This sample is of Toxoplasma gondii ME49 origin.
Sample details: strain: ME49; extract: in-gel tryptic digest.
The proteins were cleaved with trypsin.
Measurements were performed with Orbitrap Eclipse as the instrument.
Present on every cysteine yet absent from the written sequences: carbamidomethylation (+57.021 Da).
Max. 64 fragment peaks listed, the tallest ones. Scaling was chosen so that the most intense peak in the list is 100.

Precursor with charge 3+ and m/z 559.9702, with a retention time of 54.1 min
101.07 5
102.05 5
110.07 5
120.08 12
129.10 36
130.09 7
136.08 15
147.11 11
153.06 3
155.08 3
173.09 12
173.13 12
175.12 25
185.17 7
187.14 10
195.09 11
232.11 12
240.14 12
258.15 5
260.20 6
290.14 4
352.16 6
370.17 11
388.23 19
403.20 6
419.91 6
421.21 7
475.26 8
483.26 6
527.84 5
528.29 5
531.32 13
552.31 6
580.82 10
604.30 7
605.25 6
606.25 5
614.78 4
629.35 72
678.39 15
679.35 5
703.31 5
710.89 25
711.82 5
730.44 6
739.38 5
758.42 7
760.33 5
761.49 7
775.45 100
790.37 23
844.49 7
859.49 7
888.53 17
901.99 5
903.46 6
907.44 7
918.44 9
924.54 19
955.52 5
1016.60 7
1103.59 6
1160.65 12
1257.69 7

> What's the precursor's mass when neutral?
The m/z less the proton mass (1.00728), all multiplied by 3, is 1676.889 Da.

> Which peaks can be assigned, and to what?
y1 +R	175.12
y2 +D	290.14
y4 +KL	531.32
y5 +F	678.39
y6 +P	775.45
y6^2+	388.23
y7 +L	888.53
y8 +Q	1016.60
y9^2+ +S	552.31
y10 +G	1160.65
y10^2+	580.82
y11 +P	1257.69
y11^2+	629.35
y11^3+	419.91
y12^2+ +Y	710.89
b2 +KE	258.15
b3 +Y	421.21
b7	790.37
b8 +L	903.46
y6-NH3	758.42
b2-H2O	240.14
b3-H2O	403.20
int PG	155.08
int PGSQ	370.17
int PGSQL	483.26
immonium Q	101.07
immonium E	102.05
immonium F	120.08
immonium Y	136.08

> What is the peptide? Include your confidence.
KEYPGSQLPFKLDR
Confidence: 99%
Close rivals: n/a